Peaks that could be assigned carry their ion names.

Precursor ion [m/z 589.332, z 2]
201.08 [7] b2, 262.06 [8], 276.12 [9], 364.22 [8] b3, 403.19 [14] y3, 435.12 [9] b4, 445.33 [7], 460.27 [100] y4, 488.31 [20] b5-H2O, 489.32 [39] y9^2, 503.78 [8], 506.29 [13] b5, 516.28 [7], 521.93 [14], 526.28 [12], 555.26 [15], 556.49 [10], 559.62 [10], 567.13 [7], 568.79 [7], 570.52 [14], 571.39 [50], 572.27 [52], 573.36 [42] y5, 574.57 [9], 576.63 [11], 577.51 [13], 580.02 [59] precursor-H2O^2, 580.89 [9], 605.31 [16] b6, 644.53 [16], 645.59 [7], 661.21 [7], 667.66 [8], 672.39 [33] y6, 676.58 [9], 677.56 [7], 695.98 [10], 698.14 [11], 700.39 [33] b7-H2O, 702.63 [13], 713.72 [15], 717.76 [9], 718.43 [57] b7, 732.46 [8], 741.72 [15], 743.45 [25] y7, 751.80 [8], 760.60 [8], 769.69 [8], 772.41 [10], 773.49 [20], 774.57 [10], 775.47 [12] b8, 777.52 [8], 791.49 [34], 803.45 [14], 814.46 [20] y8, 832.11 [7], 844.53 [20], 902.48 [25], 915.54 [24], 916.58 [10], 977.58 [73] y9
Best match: TVYAAVLGVER - 99%
PTMs: none
Formula: C53H88N14O16
Calculated monoisotopic mass: 1176.6503 Da
Neutral mass: 1176.649 Da
Order taken from the database: T1-V2, V9-R11

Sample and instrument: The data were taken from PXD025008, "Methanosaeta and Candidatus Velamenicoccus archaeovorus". Conditions of this sample: run type: fraction series; organism: Methanosaeta and Candidatus Velamenicoccus archaeovorus (enrichment culture); material: cells; medium: methanogenic medium with limonene as carbon source; fraction: gel slice 10. The digesting enzyme was trypsin. The measurements used LTQ Orbitrap Velos as the mass spectrometer and CID for fragmentation. Fragment masses are of low resolution, good to about 0.5 m/z.